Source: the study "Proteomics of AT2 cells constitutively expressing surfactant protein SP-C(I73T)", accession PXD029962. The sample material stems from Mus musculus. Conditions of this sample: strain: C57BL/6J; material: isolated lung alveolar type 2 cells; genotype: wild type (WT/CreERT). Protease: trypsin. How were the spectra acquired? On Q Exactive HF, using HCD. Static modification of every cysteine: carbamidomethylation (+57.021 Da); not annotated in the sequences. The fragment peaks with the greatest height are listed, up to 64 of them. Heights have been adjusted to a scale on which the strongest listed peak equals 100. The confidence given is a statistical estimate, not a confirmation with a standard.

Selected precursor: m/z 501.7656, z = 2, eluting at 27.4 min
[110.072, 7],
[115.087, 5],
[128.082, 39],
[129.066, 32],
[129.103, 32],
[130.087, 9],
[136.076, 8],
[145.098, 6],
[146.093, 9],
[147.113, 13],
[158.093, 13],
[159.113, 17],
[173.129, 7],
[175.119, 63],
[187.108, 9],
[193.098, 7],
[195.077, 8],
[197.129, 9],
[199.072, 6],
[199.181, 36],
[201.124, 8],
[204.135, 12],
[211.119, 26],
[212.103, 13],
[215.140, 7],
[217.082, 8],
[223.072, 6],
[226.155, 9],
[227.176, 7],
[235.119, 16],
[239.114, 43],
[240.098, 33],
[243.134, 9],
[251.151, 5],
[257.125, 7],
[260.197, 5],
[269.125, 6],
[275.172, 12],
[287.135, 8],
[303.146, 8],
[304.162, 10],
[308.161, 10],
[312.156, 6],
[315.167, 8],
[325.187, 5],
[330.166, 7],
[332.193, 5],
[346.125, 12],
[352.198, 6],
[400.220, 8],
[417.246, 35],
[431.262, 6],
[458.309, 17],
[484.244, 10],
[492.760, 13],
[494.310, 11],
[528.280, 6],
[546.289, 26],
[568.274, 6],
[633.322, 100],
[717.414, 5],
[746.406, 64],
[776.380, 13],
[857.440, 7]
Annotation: y1+ at 175.119, y2+ at 304.162, y3+ at 417.246, y4+ at 546.289, y5+ at 633.322, y6+ at 746.406, b2+ at 257.125, y1-NH3+ at 158.093, y2-NH3+ at 287.135, y3-NH3+ at 400.220, y4-H2O+ at 528.280, y5-H2O++ at 308.161, y7-NH3+ at 857.440, b2-H2O+ at 239.114, b2-NH3+ at 240.098, b3-H2O+ at 352.198, b5-H2O+ at 568.274, prec-H2O++ at 492.760, int IS-CO at 173.129, int SE-H2O at 199.072, int IS at 201.124, int EL-CO at 215.140, int SE at 217.082, int EL at 243.134, int ISE-H2O at 312.156, int ISE at 330.166
Sequences that fit: {"QQISELER": 0.99}
Chemical formula: C41H71N13O16
Calculated monoisotopic mass: 1001.5142 Da
Explained intensity: 53%
Backbone bonds with an ion: 6 of 7
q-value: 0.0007
Organism: Mus musculus
Neutral mass: 1001.517 Da
Residues whose order the peaks leave open: none